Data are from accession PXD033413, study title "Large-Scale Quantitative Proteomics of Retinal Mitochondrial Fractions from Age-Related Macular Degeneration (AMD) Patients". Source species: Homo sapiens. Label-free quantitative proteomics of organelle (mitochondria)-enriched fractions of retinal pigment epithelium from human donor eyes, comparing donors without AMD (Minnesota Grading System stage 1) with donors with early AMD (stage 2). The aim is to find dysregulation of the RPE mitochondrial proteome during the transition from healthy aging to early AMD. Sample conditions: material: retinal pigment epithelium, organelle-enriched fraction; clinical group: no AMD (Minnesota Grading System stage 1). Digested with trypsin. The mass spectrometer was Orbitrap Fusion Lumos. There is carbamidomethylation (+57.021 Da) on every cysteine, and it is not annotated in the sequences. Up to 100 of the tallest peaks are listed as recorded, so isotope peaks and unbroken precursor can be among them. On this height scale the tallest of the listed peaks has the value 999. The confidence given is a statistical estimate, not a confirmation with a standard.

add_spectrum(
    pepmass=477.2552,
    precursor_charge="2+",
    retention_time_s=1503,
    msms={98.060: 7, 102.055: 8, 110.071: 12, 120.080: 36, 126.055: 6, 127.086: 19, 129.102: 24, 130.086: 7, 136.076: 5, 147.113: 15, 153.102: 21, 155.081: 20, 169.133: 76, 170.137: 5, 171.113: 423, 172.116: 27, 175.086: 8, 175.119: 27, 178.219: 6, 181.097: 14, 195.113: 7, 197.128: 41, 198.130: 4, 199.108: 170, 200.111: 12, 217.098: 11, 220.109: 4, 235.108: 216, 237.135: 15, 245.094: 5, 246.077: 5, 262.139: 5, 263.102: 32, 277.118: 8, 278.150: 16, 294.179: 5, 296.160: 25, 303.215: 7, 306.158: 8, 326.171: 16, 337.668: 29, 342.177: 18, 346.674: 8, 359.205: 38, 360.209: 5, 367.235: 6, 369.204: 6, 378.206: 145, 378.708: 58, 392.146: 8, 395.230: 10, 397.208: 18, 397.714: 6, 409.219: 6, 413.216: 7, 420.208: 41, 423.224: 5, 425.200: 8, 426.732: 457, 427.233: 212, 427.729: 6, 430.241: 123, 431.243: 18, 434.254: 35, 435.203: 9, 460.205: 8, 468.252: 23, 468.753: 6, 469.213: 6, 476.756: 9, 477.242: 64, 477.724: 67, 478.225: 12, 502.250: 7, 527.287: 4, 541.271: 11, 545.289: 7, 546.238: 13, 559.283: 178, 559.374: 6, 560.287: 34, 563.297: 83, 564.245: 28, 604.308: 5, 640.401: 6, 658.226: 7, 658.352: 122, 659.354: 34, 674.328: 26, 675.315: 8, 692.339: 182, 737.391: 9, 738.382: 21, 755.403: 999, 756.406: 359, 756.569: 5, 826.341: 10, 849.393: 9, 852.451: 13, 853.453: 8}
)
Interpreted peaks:
175.119	y1
359.205	y3
430.241	y4
559.283	y5
658.352	y6
755.403	y7
378.206	y7(2+)
852.451	y8
426.732	y8(2+)
199.108	b2
296.160	b3
395.230	b4
342.177	y3-NH3
413.216	y4-NH3
541.271	y5-H2O
737.391	y7-H2O
738.382	y7-NH3
369.204	y7-H2O(2+)
181.097	b2-H2O
278.150	b3-H2O
171.113	a2
367.235	a4
468.252	precursor-H2O(2+)
169.133	internal-PV-CO
195.113	internal-PP
197.128	internal-PV
294.179	internal-PPV
326.171	internal-PVE
397.208	internal-PVEA
423.224	internal-PPVE
102.055	immonium E
170.137	internal-PV-CO M+1
172.116	a2 M+1
198.130	internal-PV M+1
200.111	b2 M+1
360.209	y3 M+1
378.708	y7(2+) M+1
427.233	y8(2+) M+1
431.243	y4 M+1
468.753	precursor-H2O(2+) M+1
560.287	y5 M+1
659.354	y6 M+1
756.406	y7 M+1
853.453	y8 M+1
Interpretation: TPPVEAPSR (0.99)
Mass error: -2.0 ppm; Matched intensity: 76%; Bond coverage: 7 of 8; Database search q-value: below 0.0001; Protein match: Rab effector MyRIP (MYRIP, Q8NFW9); Protein positions: 307-315; Protein's organism: Homo sapiens; Stretches of unproven order: P7-S8
Another precursor seems to contribute: DFEEMRK/2 at m/z 477.72, with y1 147.113, b2 263.102, y2 303.215, b3 392.146, y3 434.254, y4 563.297, y5 692.339